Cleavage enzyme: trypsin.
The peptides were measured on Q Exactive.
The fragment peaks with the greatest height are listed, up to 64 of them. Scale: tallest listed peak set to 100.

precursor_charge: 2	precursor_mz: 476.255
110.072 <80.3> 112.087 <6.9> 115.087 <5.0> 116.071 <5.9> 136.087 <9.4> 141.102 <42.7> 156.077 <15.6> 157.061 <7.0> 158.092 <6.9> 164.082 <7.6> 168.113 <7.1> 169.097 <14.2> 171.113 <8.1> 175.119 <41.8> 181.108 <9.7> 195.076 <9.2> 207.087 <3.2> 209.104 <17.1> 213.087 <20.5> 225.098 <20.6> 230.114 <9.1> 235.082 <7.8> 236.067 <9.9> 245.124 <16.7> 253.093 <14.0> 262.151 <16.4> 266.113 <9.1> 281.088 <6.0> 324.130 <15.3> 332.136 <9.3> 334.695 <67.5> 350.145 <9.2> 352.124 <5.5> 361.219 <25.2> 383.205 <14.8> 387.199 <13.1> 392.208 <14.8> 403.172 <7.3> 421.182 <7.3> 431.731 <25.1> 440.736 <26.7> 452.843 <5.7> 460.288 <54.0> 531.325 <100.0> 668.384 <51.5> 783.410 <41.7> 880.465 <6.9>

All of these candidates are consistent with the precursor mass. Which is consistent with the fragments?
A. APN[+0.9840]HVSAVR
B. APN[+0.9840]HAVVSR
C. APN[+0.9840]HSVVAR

B, i.e. APN[+0.9840]HAVVSR.

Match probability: 99%
Labelled peaks:
| m/z | ion |
|---|---|
| 110.072 | immonium H |
| 112.087 | immonium R-NH3 |
| 141.102 | a2 |
| 158.092 | y1-NH3 |
| 169.097 | b2 |
| 171.113 | internal-AV |
| 175.119 | y1 |
| 181.108 | internal-HA-CO |
| 209.104 | internal-HA |
| 213.087 | internal-PN[+0.9840] |
| 225.098 | internal-N[+0.9840]H-CO |
| 245.124 | y2-NH3 |
| 253.093 | internal-N[+0.9840]H |
| 262.151 | y2 |
| 266.113 | b3-H2O |
| 324.130 | internal-N[+0.9840]HA |
| 334.695 | y6++ |
| 350.145 | internal-PN[+0.9840]H |
| 361.219 | y3 |
| 383.205 | y7-H2O++ |
| 392.208 | y7++ |
| 403.172 | b4-H2O |
| 421.182 | b4 |
| 431.731 | y8-H2O++ |
| 440.736 | y8++ |
| 460.288 | y4 |
| 531.325 | y5 |
| 668.384 | y6 |
| 783.410 | y7 |
| 880.465 | y8 |